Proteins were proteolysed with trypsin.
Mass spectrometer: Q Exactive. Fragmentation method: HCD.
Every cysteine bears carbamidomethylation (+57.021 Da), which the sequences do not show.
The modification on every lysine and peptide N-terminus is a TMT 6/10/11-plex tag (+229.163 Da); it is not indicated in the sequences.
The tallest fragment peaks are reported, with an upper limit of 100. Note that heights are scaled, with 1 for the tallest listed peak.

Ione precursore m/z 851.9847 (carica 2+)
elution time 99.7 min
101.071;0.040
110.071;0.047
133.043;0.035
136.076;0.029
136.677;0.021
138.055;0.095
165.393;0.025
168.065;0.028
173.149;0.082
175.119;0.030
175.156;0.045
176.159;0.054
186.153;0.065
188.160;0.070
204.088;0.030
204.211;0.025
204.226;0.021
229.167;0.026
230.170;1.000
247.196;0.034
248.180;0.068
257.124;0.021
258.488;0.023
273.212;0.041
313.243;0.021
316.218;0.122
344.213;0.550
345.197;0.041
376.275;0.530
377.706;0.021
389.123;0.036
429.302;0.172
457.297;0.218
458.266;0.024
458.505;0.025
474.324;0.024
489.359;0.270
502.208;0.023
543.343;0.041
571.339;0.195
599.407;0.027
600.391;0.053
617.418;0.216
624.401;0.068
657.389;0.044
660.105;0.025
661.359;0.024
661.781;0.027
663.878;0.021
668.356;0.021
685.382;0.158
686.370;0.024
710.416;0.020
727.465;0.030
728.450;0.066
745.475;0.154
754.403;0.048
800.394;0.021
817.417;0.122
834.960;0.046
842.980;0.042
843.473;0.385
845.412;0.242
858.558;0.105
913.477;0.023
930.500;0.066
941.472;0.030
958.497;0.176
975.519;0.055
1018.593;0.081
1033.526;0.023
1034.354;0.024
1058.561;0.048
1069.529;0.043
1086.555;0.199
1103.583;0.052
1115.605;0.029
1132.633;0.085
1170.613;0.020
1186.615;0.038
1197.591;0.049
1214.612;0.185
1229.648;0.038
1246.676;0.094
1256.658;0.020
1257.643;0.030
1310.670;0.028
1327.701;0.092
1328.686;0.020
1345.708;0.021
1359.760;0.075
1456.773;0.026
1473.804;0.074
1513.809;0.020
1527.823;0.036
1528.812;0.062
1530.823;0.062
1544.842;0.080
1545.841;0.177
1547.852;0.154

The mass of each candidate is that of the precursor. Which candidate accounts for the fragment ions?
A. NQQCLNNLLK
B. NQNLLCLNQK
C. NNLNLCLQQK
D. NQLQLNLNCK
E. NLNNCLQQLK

Result: E, NLNNCLQQLK. Ion types: b and y; matched: 6 for A, 4 for B, 10 for C, 4 for D and 18 for E.

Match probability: 99%
Peak labels: 376.275 [y1], 489.359 [y2], 617.418 [y3], 745.475 [y4], 858.558 [y5], 1018.593 [y6], 1132.633 [y7], 1246.676 [y8], 1359.760 [y9], 344.213 [b1], 457.297 [b2], 571.339 [b3], 685.382 [b4], 845.412 [b5], 958.497 [b6], 1086.555 [b7], 1214.612 [b8], 1327.701 [b9], 599.407 [y3-H2O], 600.391 [y3-NH3], 727.465 [y4-H2O], 728.450 [y4-NH3], 1115.605 [y7-NH3], 1229.648 [y8-NH3], 668.356 [b4-NH3], 941.472 [b6-NH3], 1069.529 [b7-NH3], 1197.591 [b8-NH3], 1310.670 [b9-NH3], 316.218 [a1], 429.302 [a2], 543.343 [a3], 657.389 [a4], 817.417 [a5], 930.500 [a6], 1058.561 [a7], 1186.615 [a8], 842.980 [precursor-H2O²⁺], 843.473 [precursor-NH3²⁺], 257.124 [QQ internal], 389.123 [NNC internal], 502.208 [LNNC internal], 101.071 [Q immonium], 133.043 [C(cam) immonium], 230.170 [whole tag]